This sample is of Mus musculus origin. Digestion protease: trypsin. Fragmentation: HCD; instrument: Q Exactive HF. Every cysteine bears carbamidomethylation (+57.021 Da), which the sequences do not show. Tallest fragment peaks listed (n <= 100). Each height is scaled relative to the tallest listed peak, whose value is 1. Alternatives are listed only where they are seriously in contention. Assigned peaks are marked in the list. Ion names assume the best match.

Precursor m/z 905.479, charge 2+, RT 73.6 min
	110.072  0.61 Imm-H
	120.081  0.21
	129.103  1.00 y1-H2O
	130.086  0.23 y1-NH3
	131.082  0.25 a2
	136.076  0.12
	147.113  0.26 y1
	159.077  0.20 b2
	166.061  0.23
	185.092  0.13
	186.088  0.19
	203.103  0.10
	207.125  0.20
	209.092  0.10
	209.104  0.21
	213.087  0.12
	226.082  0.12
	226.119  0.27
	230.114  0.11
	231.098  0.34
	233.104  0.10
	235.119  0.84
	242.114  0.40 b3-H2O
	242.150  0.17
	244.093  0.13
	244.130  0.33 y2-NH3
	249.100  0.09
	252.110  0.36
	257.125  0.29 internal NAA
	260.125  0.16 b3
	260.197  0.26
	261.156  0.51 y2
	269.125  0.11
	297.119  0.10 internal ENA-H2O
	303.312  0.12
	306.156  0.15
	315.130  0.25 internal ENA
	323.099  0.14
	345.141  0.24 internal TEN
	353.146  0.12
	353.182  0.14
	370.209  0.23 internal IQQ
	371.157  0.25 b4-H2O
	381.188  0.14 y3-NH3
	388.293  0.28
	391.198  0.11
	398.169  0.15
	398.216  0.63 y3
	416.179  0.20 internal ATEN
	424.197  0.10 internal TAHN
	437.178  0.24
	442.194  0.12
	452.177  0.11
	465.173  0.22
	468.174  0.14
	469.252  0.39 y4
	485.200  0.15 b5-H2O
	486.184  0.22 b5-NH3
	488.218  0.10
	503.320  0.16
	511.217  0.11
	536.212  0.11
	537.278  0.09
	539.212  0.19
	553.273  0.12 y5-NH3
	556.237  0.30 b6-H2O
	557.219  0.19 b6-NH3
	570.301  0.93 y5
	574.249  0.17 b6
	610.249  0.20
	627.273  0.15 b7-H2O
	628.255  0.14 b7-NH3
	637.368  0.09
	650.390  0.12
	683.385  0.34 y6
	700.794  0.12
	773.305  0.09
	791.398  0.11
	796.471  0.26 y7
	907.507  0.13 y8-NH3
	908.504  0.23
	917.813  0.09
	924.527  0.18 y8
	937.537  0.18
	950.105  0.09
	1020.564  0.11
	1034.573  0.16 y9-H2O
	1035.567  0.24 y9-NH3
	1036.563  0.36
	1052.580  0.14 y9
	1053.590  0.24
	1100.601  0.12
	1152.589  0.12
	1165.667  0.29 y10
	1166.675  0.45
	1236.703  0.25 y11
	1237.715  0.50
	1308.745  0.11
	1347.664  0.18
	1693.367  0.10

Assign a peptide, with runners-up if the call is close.
1. SATENAAIQQLITAHNK (0.99)